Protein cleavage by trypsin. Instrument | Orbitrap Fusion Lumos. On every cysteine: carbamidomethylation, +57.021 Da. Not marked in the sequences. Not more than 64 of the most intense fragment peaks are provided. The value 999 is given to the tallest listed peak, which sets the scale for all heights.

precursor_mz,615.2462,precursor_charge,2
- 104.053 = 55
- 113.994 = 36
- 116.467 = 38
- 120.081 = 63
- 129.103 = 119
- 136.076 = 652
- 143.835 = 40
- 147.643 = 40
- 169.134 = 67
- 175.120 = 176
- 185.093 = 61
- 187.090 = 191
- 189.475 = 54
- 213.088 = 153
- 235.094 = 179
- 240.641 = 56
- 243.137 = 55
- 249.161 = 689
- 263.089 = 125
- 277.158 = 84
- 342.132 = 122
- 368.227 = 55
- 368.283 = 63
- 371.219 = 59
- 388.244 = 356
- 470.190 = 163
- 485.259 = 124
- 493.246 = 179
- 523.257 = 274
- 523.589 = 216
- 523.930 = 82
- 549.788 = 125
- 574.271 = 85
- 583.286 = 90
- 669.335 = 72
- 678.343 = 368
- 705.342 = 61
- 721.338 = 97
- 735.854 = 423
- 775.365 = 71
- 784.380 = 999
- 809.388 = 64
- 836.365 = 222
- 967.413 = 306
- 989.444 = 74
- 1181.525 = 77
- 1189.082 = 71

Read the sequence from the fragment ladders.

The precursor ion at m/z 615.2462 carries charge 2+, so its neutral mass is 1228.478 Da.

y series, reading in from the C-terminus, initial value water plus a proton (19.018):
y1 175.120: +156.102 = R
y? 574.271: +399.151 = an open gap
y? 721.338: +147.067 = F
y? 836.365: +115.027 = D
y? 967.413: +131.048 = M
From the last y ion to the intact peptide (MH+): 262.07 = tentatively D + M(+15.99), or M + M, order unknown

What the steps support is (262.07 Da)MDF(399.151 Da)R; they leave the rest open.

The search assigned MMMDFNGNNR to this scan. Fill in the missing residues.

MM weighs 262.081, for the gap of 262.07.
NGNN weighs 399.150, for the gap of 399.151.
Whole peptide: calculated 1228.479 Da, measured 1228.478.

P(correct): 0.99
Interpreted peaks:
104.053 immonium M
120.081 immonium F
175.120 y1
235.094 a2
263.089 b2
574.271 y5
721.338 y6
836.365 y7
967.413 y8